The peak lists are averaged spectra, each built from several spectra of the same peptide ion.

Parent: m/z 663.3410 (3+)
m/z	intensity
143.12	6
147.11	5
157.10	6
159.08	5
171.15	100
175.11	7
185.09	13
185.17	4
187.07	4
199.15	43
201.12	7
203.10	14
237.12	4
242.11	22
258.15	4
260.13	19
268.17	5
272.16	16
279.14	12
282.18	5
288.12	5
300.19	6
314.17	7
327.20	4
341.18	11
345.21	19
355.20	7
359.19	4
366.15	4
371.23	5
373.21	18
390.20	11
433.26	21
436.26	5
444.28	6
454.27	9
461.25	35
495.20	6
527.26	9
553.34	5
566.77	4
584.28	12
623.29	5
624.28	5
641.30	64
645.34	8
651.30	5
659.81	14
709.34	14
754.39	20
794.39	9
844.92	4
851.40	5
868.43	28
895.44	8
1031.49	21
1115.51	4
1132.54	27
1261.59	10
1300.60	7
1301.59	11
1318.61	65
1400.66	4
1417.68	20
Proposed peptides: {"VVTTGLVGETYNIGGHNEK": 0.99}
Mods: none | Molecular formula: C86H138N24O30 | Order taken from the database: G5-L6, N17-E18
Peak labels: y1 = 147.11 | VG internal = 157.10 | TG internal = 159.08 | a2 = 171.15 | TT-28 internal = 175.11 | TT-18 internal = 185.09 | GE internal = 187.07 | b2 = 199.15 | VT internal = 201.12 | TT internal = 203.10 | TTG-18 internal = 242.11 | y2-18 = 258.15 | TTG internal = 260.13 | TGL internal = 272.16 | b3-18 = 282.18 | GET internal = 288.12 | b3 = 300.19 | GLVG internal = 327.20 | VTTG internal = 359.19 | GGHN internal = 366.15 | TGLV internal = 371.23 | TTGL internal = 373.21 | y3 = 390.20 | y4 = 527.26 | b6-18 = 553.34 | y10^2+ = 566.77 | y5 = 584.28 | y6-18 = 623.29 | y6-17 = 624.28 | y6 = 641.30 | y12-17^2+ = 651.30 | y12^2+ = 659.81 | y13^2+ = 709.34 | y7 = 754.39 | y15^2+ = 794.39 | y16^2+ = 844.92 | y8-17 = 851.40 | y8 = 868.43 | y17^2+ = 895.44 | y9 = 1031.49 | y10-17 = 1115.51 | y10 = 1132.54 | y11 = 1261.59 | y12-18 = 1300.60 | y12-17 = 1301.59 | y12 = 1318.61 | y13-17 = 1400.66 | y13 = 1417.68

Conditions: The sample was taken from Escherichia coli. Dissociation method: HCD.